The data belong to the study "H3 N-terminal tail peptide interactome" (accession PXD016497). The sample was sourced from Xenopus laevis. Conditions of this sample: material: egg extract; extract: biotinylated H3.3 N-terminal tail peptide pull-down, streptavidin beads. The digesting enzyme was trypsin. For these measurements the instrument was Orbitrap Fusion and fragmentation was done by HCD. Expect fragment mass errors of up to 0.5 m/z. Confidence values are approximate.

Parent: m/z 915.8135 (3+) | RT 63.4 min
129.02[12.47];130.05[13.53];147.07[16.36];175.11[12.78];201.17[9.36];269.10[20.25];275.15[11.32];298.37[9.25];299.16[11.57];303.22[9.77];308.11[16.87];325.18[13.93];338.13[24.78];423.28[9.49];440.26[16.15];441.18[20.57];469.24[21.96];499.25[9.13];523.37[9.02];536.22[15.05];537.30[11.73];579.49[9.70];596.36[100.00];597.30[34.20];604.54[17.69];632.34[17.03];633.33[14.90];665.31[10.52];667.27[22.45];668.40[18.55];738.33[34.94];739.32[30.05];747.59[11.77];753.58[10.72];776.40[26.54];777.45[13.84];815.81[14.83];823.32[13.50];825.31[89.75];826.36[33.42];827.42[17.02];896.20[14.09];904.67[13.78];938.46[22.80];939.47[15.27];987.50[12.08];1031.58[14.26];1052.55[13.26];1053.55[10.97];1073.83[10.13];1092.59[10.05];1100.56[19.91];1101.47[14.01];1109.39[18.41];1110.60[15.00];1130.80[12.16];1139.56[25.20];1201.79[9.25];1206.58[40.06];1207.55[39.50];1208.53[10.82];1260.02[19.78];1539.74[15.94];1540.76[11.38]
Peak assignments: 596.36 y5; 825.31 y8; 1206.58 y12; 738.33 y7; 597.30 y5 13C; 826.36 y8 13C; 776.40 b7; 1139.56 y22^2; 338.13 b3; 938.46 y9; 667.27 y6; 469.24 b4; 441.18 a4; 1100.56 b10; 1109.39 y11; 1539.74 b14; 939.47 y9 13C; 1101.47 b10 13C; 777.45 b7 13C; 904.67 b17^2; 823.32 y16^2; 1052.55 y10; 175.11 y1; 1540.76 b14 13C; 1053.55 y10 13C; 1092.59 y11-NH3; 303.22 y2; 201.17 b2; 499.25 y4
Match: LSHMPPLPLNPNNNPGNLSAAPPVQR
Estimated probability: 99%
Modified residues: none
Theoretical neutral mass: 2744.4181 Da
Mass error: +0.2 ppm
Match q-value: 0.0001
Measured neutral mass: 2744.419 Da
Stretches of unproven order: L1-S2, P5-L7, P8-N10, P11-N14, P23-V24